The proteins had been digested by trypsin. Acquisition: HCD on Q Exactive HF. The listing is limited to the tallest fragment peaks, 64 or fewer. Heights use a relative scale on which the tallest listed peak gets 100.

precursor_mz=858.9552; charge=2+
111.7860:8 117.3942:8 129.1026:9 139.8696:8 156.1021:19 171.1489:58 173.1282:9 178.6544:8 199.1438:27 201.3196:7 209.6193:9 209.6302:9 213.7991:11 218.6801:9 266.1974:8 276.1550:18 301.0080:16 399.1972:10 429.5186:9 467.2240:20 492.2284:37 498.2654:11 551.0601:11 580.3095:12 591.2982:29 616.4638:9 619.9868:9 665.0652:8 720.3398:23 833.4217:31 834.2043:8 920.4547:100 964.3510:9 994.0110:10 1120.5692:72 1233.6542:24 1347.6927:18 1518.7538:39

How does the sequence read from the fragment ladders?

A precursor at m/z 858.9552 with charge 2+ means a neutral mass of 1715.896 Da.

The y series is read from the C-terminus and starts from water plus a proton (19.018):
y2 276.1550: +257.1372 = a gap, perhaps E + K, or R + T
y4 492.2284: +216.0734 = a gap, perhaps C + L/I, or D + T, or E + S
y5 591.2982: +99.0698 = V
y6 720.3398: +129.0416 = E
y7 833.4217: +113.0819 = L/I
y8 920.4547: +87.0330 = S
y? 1120.5692: +200.1145 = a gap, perhaps L/I + S, or T + V
y? 1233.6542: +113.0850 = L/I
y? 1347.6927: +114.0385 = N
y? 1518.7538: +171.0611 = a gap, perhaps G + N
Mass difference, last y ion to MH+: 198.15 = perhaps V + V

Putting the steps together: [198.15 Da][171.0611 Da]NL[200.1145 Da]SLEV[216.0734 Da][257.1372 Da]. This is not a full sequence. Read L as L or I.

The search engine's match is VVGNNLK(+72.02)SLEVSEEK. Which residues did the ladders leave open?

198.15 = VV (calculated 198.137)
171.0611 = GN (calculated 171.064)
200.1145 = K(+72.02) (calculated 200.116)
216.0734 = SE (calculated 216.075)
257.1372 = EK (calculated 257.138)
Whole peptide: calculated 1715.894 Da, measured 1715.896.

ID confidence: very likely, 90%
Matched peaks: 920.4547: y(8) | 1120.5692: y(9) | 171.1489: a(2) | 1518.7538: y(13) | 492.2284: y(4) | 833.4217: y(7) | 591.2982: y(5) | 199.1438: b(2) | 1233.6542: y(10) | 720.3398: y(6) | 467.2240: b(5)-NH3 | 276.1550: y(2) | 1347.6927: y(11) | 580.3095: b(6)-NH3 | 399.1972: GNNL internal | 129.1026: y(1)-H2O